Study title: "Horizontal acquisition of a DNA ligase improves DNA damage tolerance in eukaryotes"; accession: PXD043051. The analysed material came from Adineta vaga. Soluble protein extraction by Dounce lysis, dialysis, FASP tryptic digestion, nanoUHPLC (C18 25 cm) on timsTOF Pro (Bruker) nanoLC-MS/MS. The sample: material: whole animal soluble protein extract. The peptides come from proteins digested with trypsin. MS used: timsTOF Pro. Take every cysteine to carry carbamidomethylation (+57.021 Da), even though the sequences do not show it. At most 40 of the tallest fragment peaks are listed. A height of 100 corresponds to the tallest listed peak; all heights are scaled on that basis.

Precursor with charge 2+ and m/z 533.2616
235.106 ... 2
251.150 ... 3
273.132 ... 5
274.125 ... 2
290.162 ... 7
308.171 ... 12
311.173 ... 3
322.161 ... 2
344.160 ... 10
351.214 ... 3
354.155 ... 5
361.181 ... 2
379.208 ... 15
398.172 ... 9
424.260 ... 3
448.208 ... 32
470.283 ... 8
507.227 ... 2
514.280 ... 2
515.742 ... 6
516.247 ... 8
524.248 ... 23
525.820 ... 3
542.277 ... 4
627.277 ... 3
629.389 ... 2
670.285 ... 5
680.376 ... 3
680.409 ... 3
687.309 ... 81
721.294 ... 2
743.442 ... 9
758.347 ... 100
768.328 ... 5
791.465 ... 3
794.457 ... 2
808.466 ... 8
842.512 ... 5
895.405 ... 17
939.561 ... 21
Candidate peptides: {"GLHAYYADR": "99%"}
PTMs: none
Elemental formula: C48H68N14O14
Calculated mass: 1064.5039 Da
Error: +4.4 ppm
Explained intensity: 75%
Cleavages seen: 5 of 8
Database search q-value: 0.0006
Order taken from the database: G1-L2, A7-R9
Fragment assignments: 235.106 = AY internal, 251.150 = LH internal, 290.162 = b3-18, 308.171 = b3, 344.160 = y5^2, 351.214 = a4, 361.181 = y3, 379.208 = b4, 398.172 = AYY internal, 448.208 = y7^2, 507.227 = y4-17, 514.280 = a5, 524.248 = y4, 542.277 = b5, 670.285 = y5-17, 687.309 = y5, 758.347 = y6, 895.405 = y7